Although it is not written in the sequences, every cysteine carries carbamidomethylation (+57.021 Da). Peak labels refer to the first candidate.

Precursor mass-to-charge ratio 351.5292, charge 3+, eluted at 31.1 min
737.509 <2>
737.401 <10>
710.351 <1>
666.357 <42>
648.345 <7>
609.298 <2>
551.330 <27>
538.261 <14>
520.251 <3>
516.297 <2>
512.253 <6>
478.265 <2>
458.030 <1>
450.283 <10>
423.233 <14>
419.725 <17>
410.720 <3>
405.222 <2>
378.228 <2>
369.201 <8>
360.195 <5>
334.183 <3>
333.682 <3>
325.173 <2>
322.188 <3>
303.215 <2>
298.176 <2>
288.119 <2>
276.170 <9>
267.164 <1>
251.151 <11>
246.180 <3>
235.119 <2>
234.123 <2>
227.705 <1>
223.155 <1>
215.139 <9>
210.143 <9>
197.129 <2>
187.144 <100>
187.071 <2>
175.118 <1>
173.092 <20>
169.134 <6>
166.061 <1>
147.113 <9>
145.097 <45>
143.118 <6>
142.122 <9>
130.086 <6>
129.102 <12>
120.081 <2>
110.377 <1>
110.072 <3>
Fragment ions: 120.081 imm F, 129.102 y1-18, 130.086 y1-17, 145.097 internal TA-28, 147.113 y1, 173.092 internal TA, 187.071 internal AD, 187.144 a2, 197.129 b2-18, 215.139 b2, 267.164 y4-18(2+), 276.170 y4(2+), 288.119 internal TAD, 298.176 b3-18, 303.215 y2, 325.173 y5-17(2+), 333.682 y5(2+), 360.195 y6-18(2+), 369.201 y6(2+), 405.222 internal TFR, 410.720 y7-18(2+), 419.725 y7(2+), 450.283 y3, 520.251 internal DTFR, 551.330 y4, 648.345 y5-18, 666.357 y5, 737.401 y6
Proposed sequence: TITADTFRK
Match probability: 99%
Precursor error: -0.4 ppm | Neutral mass: 1051.566 Da | Order taken from the database: T1-I2

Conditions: Source organism: Homo sapiens. Digestion of the proteins employed trypsin. MS2 fragmentation method: HCD.